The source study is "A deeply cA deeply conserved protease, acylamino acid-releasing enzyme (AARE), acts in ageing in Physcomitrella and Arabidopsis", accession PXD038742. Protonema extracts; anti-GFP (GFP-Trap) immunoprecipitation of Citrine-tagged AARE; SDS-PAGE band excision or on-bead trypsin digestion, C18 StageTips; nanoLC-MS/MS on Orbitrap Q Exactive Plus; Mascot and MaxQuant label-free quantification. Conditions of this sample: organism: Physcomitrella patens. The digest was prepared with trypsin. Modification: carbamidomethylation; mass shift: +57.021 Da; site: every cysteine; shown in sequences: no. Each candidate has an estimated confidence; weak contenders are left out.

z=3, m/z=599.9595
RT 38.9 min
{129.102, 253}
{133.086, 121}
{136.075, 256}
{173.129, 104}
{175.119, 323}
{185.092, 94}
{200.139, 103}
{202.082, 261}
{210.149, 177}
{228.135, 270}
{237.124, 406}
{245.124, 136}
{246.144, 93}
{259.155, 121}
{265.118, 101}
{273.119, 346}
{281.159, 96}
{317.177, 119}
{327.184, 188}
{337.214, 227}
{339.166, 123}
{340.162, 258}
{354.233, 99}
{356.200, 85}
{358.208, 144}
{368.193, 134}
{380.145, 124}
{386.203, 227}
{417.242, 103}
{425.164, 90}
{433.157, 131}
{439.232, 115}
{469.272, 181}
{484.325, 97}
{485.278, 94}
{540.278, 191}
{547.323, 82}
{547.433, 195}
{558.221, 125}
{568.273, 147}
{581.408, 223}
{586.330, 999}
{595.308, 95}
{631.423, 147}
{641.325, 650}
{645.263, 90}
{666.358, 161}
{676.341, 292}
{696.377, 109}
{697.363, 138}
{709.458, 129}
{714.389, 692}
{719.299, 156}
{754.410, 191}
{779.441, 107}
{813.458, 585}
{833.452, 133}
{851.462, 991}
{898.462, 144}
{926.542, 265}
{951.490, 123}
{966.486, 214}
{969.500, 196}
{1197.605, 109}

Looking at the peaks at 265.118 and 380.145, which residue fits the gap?
They sit 115.027 apart, and that matches aspartate (D) (residue mass 115.027).

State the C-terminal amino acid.
R (arginine).

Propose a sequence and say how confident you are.
TYDPQNIDPLTTYTR, probability 0.99

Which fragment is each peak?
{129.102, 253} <none>
{133.086, 121} <none>
{136.075, 256} <Y immonium>
{173.129, 104} <none>
{175.119, 323} <y1>
{185.092, 94} <none>
{200.139, 103} <none>
{202.082, 261} <none>
{210.149, 177} <none>
{228.135, 270} <none>
{237.124, 406} <a2>
{245.124, 136} <none>
{246.144, 93} <none>
{259.155, 121} <none>
{265.118, 101} <b2>
{273.119, 346} <none>
{281.159, 96} <none>
{317.177, 119} <none>
{327.184, 188} <none>
{337.214, 227} <none>
{339.166, 123} <none>
{340.162, 258} <int. PQN>
{354.233, 99} <none>
{356.200, 85} <none>
{358.208, 144} <none>
{368.193, 134} <none>
{380.145, 124} <b3>
{386.203, 227} <none>
{417.242, 103} <none>
{425.164, 90} <none>
{433.157, 131} <none>
{439.232, 115} <y3>
{469.272, 181} <none>
{484.325, 97} <none>
{485.278, 94} <none>
{540.278, 191} <y4>
{547.323, 82} <none>
{547.433, 195} <none>
{558.221, 125} <none>
{568.273, 147} <int. PQNID>
{581.408, 223} <none>
{586.330, 999} <none>
{595.308, 95} <none>
{631.423, 147} <none>
{641.325, 650} <y5>
{645.263, 90} <none>
{666.358, 161} <none>
{676.341, 292} <none>
{696.377, 109} <none>
{697.363, 138} <none>
{709.458, 129} <none>
{714.389, 692} <none>
{719.299, 156} <b6>
{754.410, 191} <y6>
{779.441, 107} <none>
{813.458, 585} <none>
{833.452, 133} <y7-H2O>
{851.462, 991} <y7>
{898.462, 144} <none>
{926.542, 265} <none>
{951.490, 123} <none>
{966.486, 214} <y8>
{969.500, 196} <none>
{1197.605, 109} <none>

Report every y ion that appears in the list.
y1, y3, y4, y5, y6, y7 and y8.

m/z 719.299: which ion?
At m/z 719.299 the ion is b6, which denotes the first 6 residues (TYDPQN), charge 1+.

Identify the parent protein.
LHC-related protein (LOC112288898, A0A7I4A6J8, Physcomitrium patens), residues 191 to 205.